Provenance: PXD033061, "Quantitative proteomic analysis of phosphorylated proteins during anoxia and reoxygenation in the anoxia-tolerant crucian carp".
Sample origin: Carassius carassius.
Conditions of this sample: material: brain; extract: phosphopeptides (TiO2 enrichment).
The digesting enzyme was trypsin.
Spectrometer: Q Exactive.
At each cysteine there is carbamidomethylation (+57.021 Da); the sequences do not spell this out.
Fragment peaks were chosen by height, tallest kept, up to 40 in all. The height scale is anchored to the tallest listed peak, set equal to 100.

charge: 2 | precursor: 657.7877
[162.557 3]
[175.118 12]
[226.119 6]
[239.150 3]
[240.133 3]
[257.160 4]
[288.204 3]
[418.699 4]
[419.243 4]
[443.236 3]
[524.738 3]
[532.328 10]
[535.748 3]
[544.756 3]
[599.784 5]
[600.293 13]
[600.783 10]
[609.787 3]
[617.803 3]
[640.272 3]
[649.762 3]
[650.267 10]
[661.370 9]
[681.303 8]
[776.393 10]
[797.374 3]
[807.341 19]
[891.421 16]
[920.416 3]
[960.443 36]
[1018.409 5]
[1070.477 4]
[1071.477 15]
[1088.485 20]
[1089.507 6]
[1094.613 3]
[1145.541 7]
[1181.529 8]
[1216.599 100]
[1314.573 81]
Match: KQS(ph)DDEIMLR
Reliability: highly likely
Formula: C50H88N15O22PS
Precursor mass error: -5.9 ppm
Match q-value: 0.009
Neutral mass: 1313.561 Da
Residues whose order the peaks leave open: K1-Q2
Fragment annotation:
175.118: y1
288.204: y2
419.243: y3
532.328: y4
661.370: y5
776.393: y6
891.421: y7
257.160: b2
960.443: y8-H3PO4
544.756: y9-H3PO4 2+
239.150: b2-H2O
240.133: b2-NH3
1314.573: precursor